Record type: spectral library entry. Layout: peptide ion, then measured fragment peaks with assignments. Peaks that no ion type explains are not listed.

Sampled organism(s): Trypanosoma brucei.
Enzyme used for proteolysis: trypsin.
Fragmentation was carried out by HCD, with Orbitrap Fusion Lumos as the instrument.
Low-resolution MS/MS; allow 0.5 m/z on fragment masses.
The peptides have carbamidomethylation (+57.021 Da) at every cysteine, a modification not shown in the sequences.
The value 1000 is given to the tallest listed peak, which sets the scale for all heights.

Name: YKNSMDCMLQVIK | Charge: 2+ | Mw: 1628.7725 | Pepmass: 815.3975
147.23 = 582 = y1
242.25 = 262 = y2-18
260.26 = 502 = y2
275.23 = 230 = b2-17
292.27 = 690 = b2
341.33 = 186 = y3-18
359.34 = 366 = y3
389.26 = 115 = b3-17
406.29 = 352 = b3
470.35 = 195 = y4-17
487.43 = 406 = y4
488.41 = 121 = y4 13C
493.28 = 110 = b4
600.52 = 261 = y5
607.31 = 124 = b5-17
624.37 = 124 = b5
721.35 = 143 = b6-18
731.60 = 161 = y6
739.49 = 393 = b6
806.75 = 166 = prec-18^2
891.57 = 382 = y7
892.57 = 160 = y7 13C
1006.63 = 411 = y8
1007.66 = 161 = y8 13C
1030.51 = 151 = b8
1137.67 = 308 = y9
1138.63 = 143 = y9 13C
1143.56 = 176 = b9
1207.67 = 134 = y10-17
1224.68 = 571 = y10
1225.69 = 246 = y10 13C
1271.65 = 245 = b10
1272.63 = 134 = b10 13C
1321.71 = 215 = y11-17
1338.71 = 1000 = y11
1339.72 = 630 = y11 13C
1370.71 = 168 = b11
Estimated confidence: 0.99